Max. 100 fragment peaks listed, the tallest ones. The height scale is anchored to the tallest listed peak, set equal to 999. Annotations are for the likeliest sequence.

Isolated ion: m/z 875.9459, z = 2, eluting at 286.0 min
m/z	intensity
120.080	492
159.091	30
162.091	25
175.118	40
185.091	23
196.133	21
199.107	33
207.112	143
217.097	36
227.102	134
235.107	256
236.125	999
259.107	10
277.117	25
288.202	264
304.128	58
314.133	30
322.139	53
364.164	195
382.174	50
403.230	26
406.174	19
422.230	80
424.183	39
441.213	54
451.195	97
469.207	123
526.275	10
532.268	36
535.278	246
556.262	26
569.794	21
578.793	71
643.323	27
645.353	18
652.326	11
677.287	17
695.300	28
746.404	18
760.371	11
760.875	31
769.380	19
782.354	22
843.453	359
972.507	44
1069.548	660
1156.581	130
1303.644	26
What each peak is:
y1+ 175.118
y2+ 288.202
y3+ 403.230
y4+ 532.268
y5+ 645.353
y6+ 746.404
y7+ 843.453
y7++ 422.230
y9+ 1069.548
y9++ 535.278
y10+ 1156.581
y10++ 578.793
y11+ 1303.644
y11++ 652.326
y13++ 769.380
y9-H2O++ 526.275
y10-H2O++ 569.794
y11-H2O++ 643.323
y13-H2O++ 760.371
internal-SP 185.091
internal-PT 199.107
internal-FS-CO 207.112
internal-FS-H2O 217.097
internal-PE 227.102
internal-FS 235.107
internal-SFS-H2O 304.128
internal-SPE 314.133
internal-SFS 322.139
internal-FSF-H2O 364.164
internal-FSF 382.174
internal-FSFS 469.207
internal-PTLED 556.262
Imm-F 120.080
Proposed sequence: GRFSFSPEPTLEDIR
Estimated probability: 90%
Other contenders: n/a
Intensity explained: 72%
Bonds covered: 11 of 14
Protein match: dCTP pyrophosphatase 1 (DCTPP1, Q9H773)
Location: 21-35
Organism: Homo sapiens
Neutral mass: 1749.877 Da
Order not shown by the fragments: G1-R2, F3-S4, P7-E8

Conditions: Taxon: Homo sapiens. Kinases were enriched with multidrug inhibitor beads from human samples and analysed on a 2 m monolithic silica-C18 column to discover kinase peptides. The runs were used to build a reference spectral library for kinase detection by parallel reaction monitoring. Experimental condition: extract: multidrug inhibitor bead kinase enrichment; method: 2 m monolithic silica-C18 column, Q Exactive. Peptides were fragmented with HCD.